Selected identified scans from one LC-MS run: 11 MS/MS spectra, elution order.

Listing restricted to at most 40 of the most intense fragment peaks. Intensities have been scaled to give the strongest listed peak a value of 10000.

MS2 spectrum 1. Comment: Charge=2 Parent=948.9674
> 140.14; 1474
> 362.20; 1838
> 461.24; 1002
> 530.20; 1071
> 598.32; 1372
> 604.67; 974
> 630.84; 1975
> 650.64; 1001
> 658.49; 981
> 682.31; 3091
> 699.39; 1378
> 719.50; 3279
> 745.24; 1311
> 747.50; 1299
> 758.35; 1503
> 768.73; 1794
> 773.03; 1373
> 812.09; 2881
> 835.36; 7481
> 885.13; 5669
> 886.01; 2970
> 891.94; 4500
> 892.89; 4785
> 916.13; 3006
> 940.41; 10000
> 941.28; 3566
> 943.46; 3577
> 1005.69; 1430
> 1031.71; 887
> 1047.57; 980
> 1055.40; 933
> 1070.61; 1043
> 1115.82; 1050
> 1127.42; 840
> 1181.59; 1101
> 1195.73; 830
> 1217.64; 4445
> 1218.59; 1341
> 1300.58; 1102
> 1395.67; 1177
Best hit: ATANRNQADGAGTAHVSAGK (good)
Theoretical neutral mass: 1895.9198 Da
Fragment ions: 362.20 -> y4+; 461.24 -> y5+; 598.32 -> y6+; 1127.42 -> b12+; 650.64 -> b14++; 812.09 -> b17++; 1070.61 -> y12+ or b11+; 940.41 -> parent-H2O++

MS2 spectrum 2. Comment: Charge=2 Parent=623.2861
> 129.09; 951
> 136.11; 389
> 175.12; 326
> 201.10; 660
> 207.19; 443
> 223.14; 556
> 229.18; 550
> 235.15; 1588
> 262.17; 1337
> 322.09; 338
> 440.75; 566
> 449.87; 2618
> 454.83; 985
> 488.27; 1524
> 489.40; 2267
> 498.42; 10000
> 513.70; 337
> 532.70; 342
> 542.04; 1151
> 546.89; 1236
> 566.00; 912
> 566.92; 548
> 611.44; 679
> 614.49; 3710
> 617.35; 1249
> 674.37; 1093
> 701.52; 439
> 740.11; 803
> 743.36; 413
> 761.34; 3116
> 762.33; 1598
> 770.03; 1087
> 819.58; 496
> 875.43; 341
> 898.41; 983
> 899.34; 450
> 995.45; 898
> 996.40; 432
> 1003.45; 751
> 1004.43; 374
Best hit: YSPHSWPESR (firm)
Theoretical neutral mass: 1244.5574 Da
Fragment ions: 175.12 -> y1+; 262.17 -> y2+; 488.27 -> y4+; 674.37 -> y5+; 761.34 -> y6+; 898.41 -> y7+; 449.87 -> y7++; 995.45 -> y8+; 498.42 -> y8++; 542.04 -> y9++; 743.36 -> y6-H2O+; 440.75 -> y7-H2O++; 489.40 -> y8-H2O++; 223.14 -> a2+; 614.49 -> parent-H2O++; 762.33 -> y6+ 13C; 899.34 -> y7+ 13C; 996.40 -> y8+ 13C

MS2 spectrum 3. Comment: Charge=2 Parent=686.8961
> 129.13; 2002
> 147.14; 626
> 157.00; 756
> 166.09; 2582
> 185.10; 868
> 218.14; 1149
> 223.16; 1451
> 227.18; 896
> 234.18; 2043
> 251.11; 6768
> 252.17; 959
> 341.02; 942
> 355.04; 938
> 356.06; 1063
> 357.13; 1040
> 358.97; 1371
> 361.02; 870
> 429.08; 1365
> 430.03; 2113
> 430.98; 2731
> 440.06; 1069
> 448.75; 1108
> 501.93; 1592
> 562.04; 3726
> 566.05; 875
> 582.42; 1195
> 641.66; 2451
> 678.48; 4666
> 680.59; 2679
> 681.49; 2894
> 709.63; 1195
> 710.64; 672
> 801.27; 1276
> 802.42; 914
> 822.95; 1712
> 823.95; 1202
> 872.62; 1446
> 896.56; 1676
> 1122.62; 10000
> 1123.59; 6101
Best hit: IHPEPVIRFHK (good)
Theoretical neutral mass: 1371.7775 Da
Fragment ions: 147.14 -> y1+; 430.98 -> y3+; 896.56 -> y7+; 448.75 -> y7++; 1122.62 -> y9+; 562.04 -> y9++; 251.11 -> b2+; 129.13 -> y1-H2O+; 223.16 -> a2+; 1123.59 -> y9+ 13C

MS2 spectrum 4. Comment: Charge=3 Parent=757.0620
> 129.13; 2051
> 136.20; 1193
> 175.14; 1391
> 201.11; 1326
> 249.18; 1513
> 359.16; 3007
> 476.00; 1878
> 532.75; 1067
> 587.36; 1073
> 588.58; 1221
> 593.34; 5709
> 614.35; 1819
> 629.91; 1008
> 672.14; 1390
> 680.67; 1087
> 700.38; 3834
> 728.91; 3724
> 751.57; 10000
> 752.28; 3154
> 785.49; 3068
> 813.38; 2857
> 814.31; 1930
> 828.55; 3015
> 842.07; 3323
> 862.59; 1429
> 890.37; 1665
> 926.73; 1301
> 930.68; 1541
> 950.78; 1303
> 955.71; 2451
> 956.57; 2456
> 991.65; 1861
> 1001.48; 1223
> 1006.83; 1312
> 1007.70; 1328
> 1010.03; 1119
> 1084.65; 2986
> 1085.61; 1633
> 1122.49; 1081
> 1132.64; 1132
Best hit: LRQTDMTGSSQNHLLLDALR (good)
Theoretical neutral mass: 2268.1645 Da
Fragment ions: 175.14 -> y1+; 359.16 -> y3+; 587.36 -> y5+; 700.38 -> y6+; 813.38 -> y7+; 950.78 -> y8+; 476.00 -> y8++; 532.75 -> y9++; 828.55 -> y15++; 614.35 -> b5+; 728.91 -> b13++; 785.49 -> b14++; 842.07 -> b15++; 991.65 -> b18++ or y18-H2O++; 814.31 -> y7+ 13C

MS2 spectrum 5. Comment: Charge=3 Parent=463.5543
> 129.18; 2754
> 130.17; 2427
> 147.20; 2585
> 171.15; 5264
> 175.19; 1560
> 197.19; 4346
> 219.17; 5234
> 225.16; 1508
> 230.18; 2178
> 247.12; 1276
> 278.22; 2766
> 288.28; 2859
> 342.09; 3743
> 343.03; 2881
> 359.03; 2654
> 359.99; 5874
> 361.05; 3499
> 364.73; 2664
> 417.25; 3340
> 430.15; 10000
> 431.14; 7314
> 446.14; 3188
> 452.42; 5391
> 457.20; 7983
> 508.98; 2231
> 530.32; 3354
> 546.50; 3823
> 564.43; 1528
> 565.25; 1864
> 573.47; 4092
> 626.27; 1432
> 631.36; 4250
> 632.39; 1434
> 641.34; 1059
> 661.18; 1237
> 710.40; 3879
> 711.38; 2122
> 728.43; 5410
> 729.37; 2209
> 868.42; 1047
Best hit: DMNDNAPTIEIR (firm)
Theoretical neutral mass: 1387.6402 Da
Fragment ions: 175.19 -> y1+; 288.28 -> y2+; 417.25 -> y3+; 530.32 -> y4+; 631.36 -> y5+; 728.43 -> y6+; 364.73 -> y6++; 457.20 -> y8++; 247.12 -> b2+; 661.18 -> b6+; 430.15 -> b8++; 219.17 -> a2+; 632.39 -> y5+ 13C; 729.37 -> y6+ 13C

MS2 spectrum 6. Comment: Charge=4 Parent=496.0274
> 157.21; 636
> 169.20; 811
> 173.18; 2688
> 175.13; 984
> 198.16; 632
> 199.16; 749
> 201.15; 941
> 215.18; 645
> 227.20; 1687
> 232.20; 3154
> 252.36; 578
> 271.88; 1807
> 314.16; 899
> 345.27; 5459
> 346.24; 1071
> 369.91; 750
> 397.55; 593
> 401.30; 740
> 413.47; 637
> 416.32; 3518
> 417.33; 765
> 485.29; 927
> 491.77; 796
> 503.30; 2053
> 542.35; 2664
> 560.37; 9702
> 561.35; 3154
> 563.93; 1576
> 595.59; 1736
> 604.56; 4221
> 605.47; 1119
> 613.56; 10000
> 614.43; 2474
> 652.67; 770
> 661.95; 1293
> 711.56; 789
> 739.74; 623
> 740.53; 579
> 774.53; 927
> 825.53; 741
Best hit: SIFHLKVPESSPVGSAIGR (firm)
Theoretical neutral mass: 1980.0793 Da
Fragment ions: 175.13 -> y1+; 232.20 -> y2+; 345.27 -> y3+; 416.32 -> y4+; 503.30 -> y5+; 252.36 -> y5++; 560.37 -> y6+; 201.15 -> b2+; 485.29 -> b4+; 825.53 -> b7+; 613.56 -> b11++; 661.95 -> b12++; 711.56 -> b13++; 157.21 -> y1-H2O+; 215.18 -> y2-NH3+; 542.35 -> y6-H2O+; 604.56 -> b11-H2O++; 774.53 -> b15-H2O++; 173.18 -> a2+ or y3++; 417.33 -> y4+ 13C; 561.35 -> y6+ 13C

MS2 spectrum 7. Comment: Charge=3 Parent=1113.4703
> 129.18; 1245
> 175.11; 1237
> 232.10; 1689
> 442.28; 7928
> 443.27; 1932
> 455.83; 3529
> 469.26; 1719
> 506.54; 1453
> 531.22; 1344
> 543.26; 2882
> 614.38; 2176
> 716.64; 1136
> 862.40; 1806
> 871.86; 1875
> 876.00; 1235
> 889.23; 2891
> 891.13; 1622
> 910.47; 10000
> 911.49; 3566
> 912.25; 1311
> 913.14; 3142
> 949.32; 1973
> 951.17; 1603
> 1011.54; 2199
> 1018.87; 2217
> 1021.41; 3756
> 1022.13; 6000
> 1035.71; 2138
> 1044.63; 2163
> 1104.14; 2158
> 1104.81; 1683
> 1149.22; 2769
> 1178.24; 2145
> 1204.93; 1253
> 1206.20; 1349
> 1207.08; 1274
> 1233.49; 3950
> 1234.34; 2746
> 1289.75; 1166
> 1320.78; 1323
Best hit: AMAQEDSESLEEDSSSEEEDETPAQATPLGR (good)
Theoretical neutral mass: 3337.3900 Da
Fragment ions: 175.11 -> y1+; 232.10 -> y2+; 442.28 -> y4+; 543.26 -> y5+; 614.38 -> y6+; 910.47 -> y9+; 455.83 -> y9++; 1011.54 -> y10+; 506.54 -> y10++; 531.22 -> b5+; 862.40 -> b8+; 949.32 -> b9+; 913.14 -> b17++; 1206.20 -> b22-H2O++; 443.27 -> y4+ 13C; 911.49 -> y9+ 13C

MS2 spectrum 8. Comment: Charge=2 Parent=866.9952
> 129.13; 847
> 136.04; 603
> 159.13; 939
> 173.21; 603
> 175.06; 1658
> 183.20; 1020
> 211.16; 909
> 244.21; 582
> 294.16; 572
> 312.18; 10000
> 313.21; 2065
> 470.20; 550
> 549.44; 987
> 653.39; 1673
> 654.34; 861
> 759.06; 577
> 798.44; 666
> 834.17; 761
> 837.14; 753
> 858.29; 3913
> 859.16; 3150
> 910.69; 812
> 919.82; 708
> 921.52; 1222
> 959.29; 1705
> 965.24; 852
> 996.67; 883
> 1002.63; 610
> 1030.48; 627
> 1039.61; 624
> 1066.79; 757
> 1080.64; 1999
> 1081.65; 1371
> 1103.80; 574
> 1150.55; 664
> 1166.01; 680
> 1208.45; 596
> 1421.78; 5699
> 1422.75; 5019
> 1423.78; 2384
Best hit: RQGGIQLLVDLLDHR (good)
Theoretical neutral mass: 1731.9744 Da
Fragment ions: 175.06 -> y1+; 312.18 -> y2+; 653.39 -> y5+; 1080.64 -> b10+; 1421.78 -> b13+; 294.16 -> y2-H2O+; 129.13 -> a1+; 858.29 -> parent-H2O++; 654.34 -> y5+ 13C; 1081.65 -> b10+ 13C; 1422.75 -> b13+ 13C

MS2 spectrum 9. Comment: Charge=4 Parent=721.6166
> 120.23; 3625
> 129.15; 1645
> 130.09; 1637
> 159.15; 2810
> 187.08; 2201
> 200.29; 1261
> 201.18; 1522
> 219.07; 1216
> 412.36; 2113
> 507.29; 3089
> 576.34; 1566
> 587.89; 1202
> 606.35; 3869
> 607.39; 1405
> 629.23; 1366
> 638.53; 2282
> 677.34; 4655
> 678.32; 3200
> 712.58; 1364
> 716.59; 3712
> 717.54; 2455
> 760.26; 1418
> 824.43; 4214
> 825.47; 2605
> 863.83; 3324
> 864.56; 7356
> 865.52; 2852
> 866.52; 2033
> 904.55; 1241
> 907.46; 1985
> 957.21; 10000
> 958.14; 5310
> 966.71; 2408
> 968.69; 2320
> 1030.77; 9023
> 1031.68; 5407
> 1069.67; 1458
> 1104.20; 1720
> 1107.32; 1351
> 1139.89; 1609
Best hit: VRKPNDLEAFRIDGDWFFAVADSSK (good)
Theoretical neutral mass: 2882.4351 Da
Fragment ions: 507.29 -> y5+; 606.35 -> y6+; 677.34 -> y7+; 824.43 -> y8+; 966.71 -> y17++; 412.36 -> b7++; 863.83 -> b15++; 576.34 -> b15+++; 957.21 -> b16++; 638.53 -> b16+++; 1030.77 -> b17++; 1104.20 -> b18++; 1139.89 -> b19++; 760.26 -> b19+++; 120.23 -> imm(F); 159.15 -> imm(W); 607.39 -> y6+ 13C; 825.47 -> y8+ 13C

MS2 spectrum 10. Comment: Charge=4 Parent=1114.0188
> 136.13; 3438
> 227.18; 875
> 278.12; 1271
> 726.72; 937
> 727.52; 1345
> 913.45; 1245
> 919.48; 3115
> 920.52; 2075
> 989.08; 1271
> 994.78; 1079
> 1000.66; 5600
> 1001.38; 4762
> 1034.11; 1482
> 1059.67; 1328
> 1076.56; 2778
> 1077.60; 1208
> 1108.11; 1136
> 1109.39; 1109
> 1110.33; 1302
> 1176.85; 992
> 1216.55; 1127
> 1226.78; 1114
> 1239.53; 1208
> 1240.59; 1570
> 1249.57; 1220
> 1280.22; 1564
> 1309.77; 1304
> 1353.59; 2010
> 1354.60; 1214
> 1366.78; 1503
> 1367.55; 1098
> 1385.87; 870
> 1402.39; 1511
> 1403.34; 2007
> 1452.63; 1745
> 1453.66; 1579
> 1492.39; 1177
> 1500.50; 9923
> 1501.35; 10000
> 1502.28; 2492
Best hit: LLNQEEGEYYNVPVADADNCSLLQKFEACNYPLELYER (good)
Theoretical neutral mass: 4452.0566 Da
Fragment ions: 919.48 -> y7+; 1403.34 -> y24++; 1501.35 -> y26++; 1001.38 -> y26+++; 227.18 -> b2+; 913.45 -> b8+; 1076.56 -> b9+; 1239.53 -> b10+; 1353.59 -> b11+; 1452.63 -> b12+; 1492.39 -> y26-H2O++; 136.13 -> imm(Y); 920.52 -> y7+ 13C; 1077.60 -> b9+ 13C; 1354.60 -> b11+ 13C; 1453.66 -> b12+ 13C

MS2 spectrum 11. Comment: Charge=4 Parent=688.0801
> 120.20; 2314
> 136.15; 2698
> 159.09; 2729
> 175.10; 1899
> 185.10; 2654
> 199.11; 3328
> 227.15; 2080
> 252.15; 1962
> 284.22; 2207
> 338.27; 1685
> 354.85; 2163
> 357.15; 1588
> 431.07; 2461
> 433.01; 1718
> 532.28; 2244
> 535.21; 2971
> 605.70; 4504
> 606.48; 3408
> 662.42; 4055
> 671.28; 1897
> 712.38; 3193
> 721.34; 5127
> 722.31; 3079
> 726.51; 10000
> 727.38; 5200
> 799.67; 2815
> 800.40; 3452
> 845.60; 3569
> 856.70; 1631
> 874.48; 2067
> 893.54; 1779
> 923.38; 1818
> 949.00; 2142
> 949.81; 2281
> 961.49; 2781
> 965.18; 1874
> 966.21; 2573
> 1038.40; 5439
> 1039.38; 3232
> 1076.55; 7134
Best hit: NHADADRSPVFLQFIDCVWQMTR (firm)
Theoretical neutral mass: 2748.2901 Da
Fragment ions: 175.10 -> y1+; 535.21 -> y4+; 721.34 -> y5+; 923.38 -> y7+; 1038.40 -> y8+; 893.54 -> y14++; 252.15 -> b2+; 532.28 -> b10++; 605.70 -> b11++; 662.42 -> b12++; 726.51 -> b13++; 799.67 -> b14++; 856.70 -> b15++; 120.20 -> imm(F); 159.09 -> imm(W); 722.31 -> y5+ 13C; 1039.38 -> y8+ 13C

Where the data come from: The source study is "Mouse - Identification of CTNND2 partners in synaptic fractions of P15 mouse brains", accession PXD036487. In terms of species, the sample is from Mus musculus. The study seeks binding partners of the synaptic protein CTNND2 (delta-catenin) in developing synapses. Synaptic membrane fractions from postnatal day 15 mouse brains were immunoprecipitated with an anti-CTNND2 antibody or control rabbit IgG, and the bound proteins were identified by LC-MS/MS. Recorded for this sample: strain: Swiss; material: brain synaptic membrane fraction; time: postnatal day 15. enzyme=trypsin. Measured on Orbitrap Fusion (HCD). Expect fragment mass errors of up to 0.5 m/z.